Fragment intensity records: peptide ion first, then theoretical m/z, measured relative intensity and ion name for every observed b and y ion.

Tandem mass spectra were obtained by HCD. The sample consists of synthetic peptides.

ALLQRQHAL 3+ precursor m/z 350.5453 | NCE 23
132.102	2	y1
185.128	7	b2
203.139	5	y2
340.198	1	y3
376.712	16	y6^2
424.248	11	b7^2
433.254	100	y7^2
489.796	31	y8^2
624.358	3	y5
752.416	4	y6

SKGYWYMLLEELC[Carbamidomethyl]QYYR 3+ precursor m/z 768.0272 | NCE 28
175.119	23	y1
216.134	5	b2
338.182	27	y2
395.171	13	y5^2
436.219	4	b4
451.713	7	y6^2
458.705	6	b7^2
501.246	30	y3
515.247	8	b8^2
571.789	5	b9^2
580.756	2	y8^2
622.298	11	b5
629.304	38	y4
636.310	6	b10^2
637.298	7	y9^2
700.831	5	b11^2
757.373	2	b12^2
785.362	16	b6
789.335	100	y5
902.419	42	y6
916.402	31	b7
1029.486	43	b8
1031.462	44	y7
1142.570	19	b9
1160.504	37	y8
1271.613	12	b10
1273.588	14	y9
1400.656	13	b11

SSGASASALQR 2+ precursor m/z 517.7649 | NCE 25
175.071	27	b2
175.119	8	y1
232.093	31	b3
303.130	37	b4
303.178	10	y2
366.704	6	y7^2
390.162	10	b5
402.222	2	y8^2
416.262	14	y3
430.733	9	y9^2
461.199	7	b6
474.249	7	y10^2
487.299	21	y4
548.231	2	b7
574.331	68	y5
619.268	2	b8
645.368	51	y6
732.400	100	y7
803.437	14	y8
860.458	40	y9

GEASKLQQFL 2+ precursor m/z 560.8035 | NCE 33
132.102	30	y1
187.071	100	b2
258.108	15	b3
279.170	54	y2
345.140	9	b4
357.693	4	b7^2
407.229	4	y3
421.722	5	b8^2
473.235	8	b5
495.256	1	b9^2
535.287	2	y4
586.320	15	b6
714.378	18	b7
776.466	5	y6
842.437	23	b8
863.499	8	y7
934.536	12	y8
989.505	3	b9

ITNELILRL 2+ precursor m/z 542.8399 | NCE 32
132.102	2	y1
215.139	23	b2
288.203	13	y2
329.182	4	b3
401.287	28	y3
458.225	13	b4
477.293	2	b8^2
486.298	2	y8^2
514.371	50	y4
571.309	4	b5
627.455	51	y5
756.498	31	y6
870.541	100	y7
953.578	5	b8
971.588	57	y8

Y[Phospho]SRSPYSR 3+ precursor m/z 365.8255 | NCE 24
175.119	10	y1
244.089	6	b3^2
261.637	48	y4^2
262.151	91	y2
287.605	8	b4^2
305.153	4	y5^2
331.069	3	b2
336.131	10	b5^2
383.204	46	y6^2
425.214	88	y3
426.720	82	y7^2
487.170	35	b3
522.267	41	y4
574.202	100	b4
609.299	4	y5